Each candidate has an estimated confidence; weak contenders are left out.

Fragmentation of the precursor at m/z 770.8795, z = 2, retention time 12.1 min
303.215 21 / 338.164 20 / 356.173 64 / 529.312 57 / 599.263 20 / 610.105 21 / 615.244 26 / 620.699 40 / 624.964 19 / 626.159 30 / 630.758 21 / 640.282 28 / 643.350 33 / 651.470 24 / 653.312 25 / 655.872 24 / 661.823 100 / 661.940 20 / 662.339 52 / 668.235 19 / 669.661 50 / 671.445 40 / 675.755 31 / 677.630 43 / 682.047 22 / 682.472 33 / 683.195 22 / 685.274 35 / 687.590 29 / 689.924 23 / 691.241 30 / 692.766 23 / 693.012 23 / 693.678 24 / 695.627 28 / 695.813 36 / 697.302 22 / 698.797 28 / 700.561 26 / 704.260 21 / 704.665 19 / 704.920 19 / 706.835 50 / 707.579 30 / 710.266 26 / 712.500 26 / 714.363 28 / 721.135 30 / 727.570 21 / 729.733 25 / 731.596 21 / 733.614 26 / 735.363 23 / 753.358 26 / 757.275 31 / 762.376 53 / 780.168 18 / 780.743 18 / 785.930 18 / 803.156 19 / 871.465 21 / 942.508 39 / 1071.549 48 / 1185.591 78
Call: AFHNEAQ[Deamidated]VNPERK 90%; alternatively AFHNEAQVN[Deamidated]PERK 5%
The peaks do not settle the modification site.
PTMs: deamidation on Q7; Molecular formula: C66H101N21O22; Explained intensity: 31%; Backbone bonds with an ion: 9 of 12; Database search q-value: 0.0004; Neutral mass: 1539.744 Da; Order not shown by the fragments: Q7-V8, P10-E11, R12-K13
Fragment matches (best match): 303.215: y2 | 338.164: b3-H2O | 356.173: b3 | 529.312: y4 | 599.263: b5 | 643.350: y5 | 653.312: y11-NH3^2+ | 661.823: y11^2+ | 735.363: y12^2+ | 762.376: prec-NH3^2+ | 871.465: y7 | 942.508: y8 | 1071.549: y9 | 1185.591: y10

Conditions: The sample was taken from Homo sapiens. Sample conditions: strain: HEK293A; material: cell lysate immunoprecipitate; extract: S-protein agarose pull-down, SDS-PAGE gel slices, trypsin digest. Cleaved with trypsin. Which instrument and fragmentation? LTQ Orbitrap Elite and HCD.